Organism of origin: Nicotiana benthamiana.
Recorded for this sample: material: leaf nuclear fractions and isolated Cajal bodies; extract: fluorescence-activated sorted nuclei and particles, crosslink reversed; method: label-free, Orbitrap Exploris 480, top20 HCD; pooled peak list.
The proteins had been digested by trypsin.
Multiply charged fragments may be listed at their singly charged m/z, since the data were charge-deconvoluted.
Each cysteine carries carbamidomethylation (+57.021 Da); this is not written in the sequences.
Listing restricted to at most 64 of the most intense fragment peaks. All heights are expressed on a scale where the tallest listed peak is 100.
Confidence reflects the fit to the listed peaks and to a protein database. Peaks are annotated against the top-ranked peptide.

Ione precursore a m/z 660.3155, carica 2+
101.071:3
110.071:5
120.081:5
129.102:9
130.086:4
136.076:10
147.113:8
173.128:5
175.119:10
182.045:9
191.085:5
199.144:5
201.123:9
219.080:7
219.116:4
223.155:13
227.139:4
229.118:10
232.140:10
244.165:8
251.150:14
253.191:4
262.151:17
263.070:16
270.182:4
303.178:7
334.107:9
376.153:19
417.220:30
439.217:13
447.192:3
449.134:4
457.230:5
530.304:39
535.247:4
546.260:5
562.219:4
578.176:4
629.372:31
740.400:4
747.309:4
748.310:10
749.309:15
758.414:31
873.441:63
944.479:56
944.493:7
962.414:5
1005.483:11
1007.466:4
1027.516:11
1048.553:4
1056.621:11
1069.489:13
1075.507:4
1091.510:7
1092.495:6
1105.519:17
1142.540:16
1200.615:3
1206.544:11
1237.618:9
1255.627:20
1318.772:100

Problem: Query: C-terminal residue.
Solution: It is arginine (R).

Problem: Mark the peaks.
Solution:
- y1, 175.119
- y2, 232.140
- y3, 303.178
- y4, 417.220
- y5, 530.304
- y6, 629.372
- y7, 758.414
- y8, 873.441
- y9, 944.479
- y10, 1091.510
- y10++, 546.260
- y11, 1206.544
- b2, 229.118
- b3, 376.153
- b4, 447.192
- b5, 562.219
- y7-H2O, 740.400
- y10-CH4SO, 1027.516
- y11-CH4SO, 1142.540
- a2, 201.123
- internal-M(ox)A-CO, 191.085
- internal-M(ox)A, 219.080
- internal-DM(ox), 263.070
- internal-DM(ox)A, 334.107
- internal-DM(ox)AD, 449.134
- internal-DEVI, 457.230

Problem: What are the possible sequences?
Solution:
#1 IDM(ox)ADEVINAGR	0.99

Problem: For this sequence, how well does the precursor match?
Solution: The theoretical value, m/z 660.3166, yields a relative error of -1.7 ppm.

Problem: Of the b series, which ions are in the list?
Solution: b2, b3, b4 and b5.

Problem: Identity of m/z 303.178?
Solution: m/z: 303.178 | Ion: y3 | Description: the last 3 residues (AGR), charge 1+